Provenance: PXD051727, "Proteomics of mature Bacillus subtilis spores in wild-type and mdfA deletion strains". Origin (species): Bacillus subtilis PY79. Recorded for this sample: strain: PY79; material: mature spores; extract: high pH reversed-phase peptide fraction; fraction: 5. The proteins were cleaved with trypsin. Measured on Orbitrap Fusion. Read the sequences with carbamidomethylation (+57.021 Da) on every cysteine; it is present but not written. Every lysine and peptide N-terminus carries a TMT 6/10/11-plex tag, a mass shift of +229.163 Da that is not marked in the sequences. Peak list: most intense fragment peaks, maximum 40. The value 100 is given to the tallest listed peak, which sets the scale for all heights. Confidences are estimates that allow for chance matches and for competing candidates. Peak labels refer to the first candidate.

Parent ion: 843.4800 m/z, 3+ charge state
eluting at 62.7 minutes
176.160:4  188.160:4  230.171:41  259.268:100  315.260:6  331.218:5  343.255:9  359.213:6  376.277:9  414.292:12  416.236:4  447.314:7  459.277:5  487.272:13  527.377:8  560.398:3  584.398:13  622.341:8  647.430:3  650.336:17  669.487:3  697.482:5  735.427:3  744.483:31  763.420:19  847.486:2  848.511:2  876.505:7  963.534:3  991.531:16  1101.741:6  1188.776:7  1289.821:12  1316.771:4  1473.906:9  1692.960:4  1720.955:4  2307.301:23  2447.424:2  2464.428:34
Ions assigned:
  376.277 y1 +K
  447.314 y2 +A
  560.398 y3 +L
  647.430 y4 +S
  744.483 y5 +P
  1101.741 y6 +K
  1188.776 y7 +S
  1289.821 y8 +T
  359.213 b1 +E
  416.236 b2 +G
  487.272 b3 +A
  650.336 b4 +Y
  763.420 b5 +L
  876.505 b6 +I
  991.531 b7 +D
  1473.906 y10-CH4SO
  1720.955 b12-CH4SO
  331.218 a1
  459.277 a3
  622.341 a4
  735.427 a5
  848.511 a6
  963.534 a7
  230.171 intact tag
Rank 1: EGAYLIDM[+15.9949]TTSKPSLAK (prob. 0.99)
Modified residues: oxidation on M8
Chemical formula: C104[13C]12H193N22[15N]3O34S
Explained intensity: 51%
Measured neutral mass: 2527.418 Da
Residues whose order the peaks leave open: M8-T9